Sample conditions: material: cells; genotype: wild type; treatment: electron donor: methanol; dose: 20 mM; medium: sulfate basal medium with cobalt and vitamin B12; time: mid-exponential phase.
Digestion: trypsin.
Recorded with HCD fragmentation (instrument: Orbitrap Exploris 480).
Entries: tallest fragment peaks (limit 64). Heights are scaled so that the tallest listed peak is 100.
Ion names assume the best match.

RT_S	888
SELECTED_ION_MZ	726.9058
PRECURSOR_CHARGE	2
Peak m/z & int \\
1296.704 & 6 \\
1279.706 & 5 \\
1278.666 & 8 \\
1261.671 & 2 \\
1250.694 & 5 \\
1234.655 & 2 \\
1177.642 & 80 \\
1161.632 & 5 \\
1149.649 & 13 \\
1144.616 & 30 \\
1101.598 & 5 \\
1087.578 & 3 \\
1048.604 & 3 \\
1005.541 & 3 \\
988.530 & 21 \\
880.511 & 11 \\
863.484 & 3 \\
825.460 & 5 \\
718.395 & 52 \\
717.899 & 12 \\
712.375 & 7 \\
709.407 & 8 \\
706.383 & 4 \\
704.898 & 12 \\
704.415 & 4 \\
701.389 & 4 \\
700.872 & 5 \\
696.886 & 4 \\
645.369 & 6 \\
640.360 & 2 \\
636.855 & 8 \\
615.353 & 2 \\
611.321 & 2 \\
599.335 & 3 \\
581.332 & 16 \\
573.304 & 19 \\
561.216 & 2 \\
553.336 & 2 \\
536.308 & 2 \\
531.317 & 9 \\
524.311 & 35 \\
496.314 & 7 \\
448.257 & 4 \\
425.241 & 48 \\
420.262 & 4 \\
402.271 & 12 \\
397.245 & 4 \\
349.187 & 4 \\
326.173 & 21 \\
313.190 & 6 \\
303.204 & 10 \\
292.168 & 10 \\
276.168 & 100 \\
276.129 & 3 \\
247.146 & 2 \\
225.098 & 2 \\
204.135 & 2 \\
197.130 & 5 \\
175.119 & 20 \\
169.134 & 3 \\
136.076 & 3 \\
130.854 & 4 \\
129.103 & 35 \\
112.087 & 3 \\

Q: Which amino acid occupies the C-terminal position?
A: Residue: arginine (R).

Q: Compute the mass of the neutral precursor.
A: Take the m/z, subtract 1.00728, multiply what remains by 2, and you get 1451.797 Da.

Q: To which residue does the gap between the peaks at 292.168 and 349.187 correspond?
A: Delta = 57.019; match: glycine (G) (residue mass 57.021).

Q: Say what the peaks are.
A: 175.12 [y1] | 276.17 [y2] | 573.30 [y5] | 1005.54 [y8] | 1161.63 [y10] | 581.33 [y10++] | 645.37 [y11++] | 292.17 [b2] | 349.19 [b3] | 448.26 [b4] | 611.32 [b5] | 880.51 [b7] | 1048.60 [b9] | 1177.64 [b10] | 1278.67 [b11] | 712.38 [y6-NH3] | 825.46 [y7-NH3] | 988.53 [y8-NH3] | 1087.58 [y9-NH3] | 1144.62 [y10-NH3] | 636.86 [y11-NH3++] | 706.38 [b6-H2O] | 863.48 [b7-NH3] | 1261.67 [b11-NH3] | 420.26 [a4] | 1149.65 [a10] | 1250.69 [a11] | 717.90 [prec-H2O++] | 718.40 [prec-NH3++] | 112.09 [immonium R-NH3] | 136.08 [immonium Y]

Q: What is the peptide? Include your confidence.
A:
1. YKGVYLRPAETR (99%)

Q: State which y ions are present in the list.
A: y1, y2, y5, y8, y10 and y11.

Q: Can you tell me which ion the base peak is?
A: m/z 276.168 represents y2, namely the last 2 residues (TR), charge 1+.

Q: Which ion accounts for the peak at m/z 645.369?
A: The peak at m/z 645.369 comes from y11++, that is, the last 11 residues (KGVYLRPAETR), charge 2+.